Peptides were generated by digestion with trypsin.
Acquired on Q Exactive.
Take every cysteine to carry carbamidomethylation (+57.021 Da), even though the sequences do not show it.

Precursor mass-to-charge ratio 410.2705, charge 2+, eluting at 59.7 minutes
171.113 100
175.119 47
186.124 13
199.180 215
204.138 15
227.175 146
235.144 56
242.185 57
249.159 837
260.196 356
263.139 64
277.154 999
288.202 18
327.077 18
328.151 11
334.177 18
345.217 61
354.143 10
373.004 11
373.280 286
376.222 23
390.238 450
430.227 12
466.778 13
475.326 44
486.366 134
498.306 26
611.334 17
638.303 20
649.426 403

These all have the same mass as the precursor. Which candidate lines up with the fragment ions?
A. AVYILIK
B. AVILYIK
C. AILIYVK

A, AVYILIK. Looking at matched b and y ions, we get 6 for A, 3 for B and 0 for C.

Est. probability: 95%
Peak identities: b2 = 171.11 | y2-H2O = 242.19 | y2 = 260.20 | b3 = 334.18 | y3 = 373.28 | int(VYI) = 376.22 | int(YIL) = 390.24 | y4 = 486.37 | y5 = 649.43